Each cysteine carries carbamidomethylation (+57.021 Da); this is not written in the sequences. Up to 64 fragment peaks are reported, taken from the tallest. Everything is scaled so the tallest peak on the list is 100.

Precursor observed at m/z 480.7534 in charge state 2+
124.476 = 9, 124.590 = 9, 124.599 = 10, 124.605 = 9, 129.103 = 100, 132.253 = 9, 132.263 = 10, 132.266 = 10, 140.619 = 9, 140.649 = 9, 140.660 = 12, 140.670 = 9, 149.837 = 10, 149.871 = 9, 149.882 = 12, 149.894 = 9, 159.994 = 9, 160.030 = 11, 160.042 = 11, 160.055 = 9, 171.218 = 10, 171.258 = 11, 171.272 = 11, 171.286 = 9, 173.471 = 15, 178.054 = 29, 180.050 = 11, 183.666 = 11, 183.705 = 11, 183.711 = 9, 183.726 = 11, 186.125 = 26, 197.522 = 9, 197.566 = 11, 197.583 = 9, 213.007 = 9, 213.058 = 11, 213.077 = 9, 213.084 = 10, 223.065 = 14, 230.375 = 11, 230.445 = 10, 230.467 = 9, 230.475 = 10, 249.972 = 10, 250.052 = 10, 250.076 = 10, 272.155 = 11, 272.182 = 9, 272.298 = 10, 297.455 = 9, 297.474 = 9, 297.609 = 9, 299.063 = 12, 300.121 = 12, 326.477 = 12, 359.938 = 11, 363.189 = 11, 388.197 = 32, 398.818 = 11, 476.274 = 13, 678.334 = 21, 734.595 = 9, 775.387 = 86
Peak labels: 363.19: y3+, 476.27: y4+, 678.33: y6+, 775.39: y7+, 388.20: y7++, 186.13: b2+, 129.10: y1-H2O+, 300.12: int PSD
Candidate: GKPSDISEK, 95%
Modified residues: none
Elemental formula: C40H69N11O16
Mass error: -0.1 ppm
Bond coverage: 4 of 8
Protein match: Elongation factor Ts (tsf, Q1Q2J4)
Order taken from the database: G1-K2, S4-D5, S7-K9

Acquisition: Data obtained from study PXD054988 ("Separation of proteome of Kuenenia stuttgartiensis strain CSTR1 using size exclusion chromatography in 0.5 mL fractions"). This sample is of Candidatus Kuenenia stuttgartensis origin. Enzyme used for proteolysis: trypsin. Instrument: Orbitrap Fusion, HCD.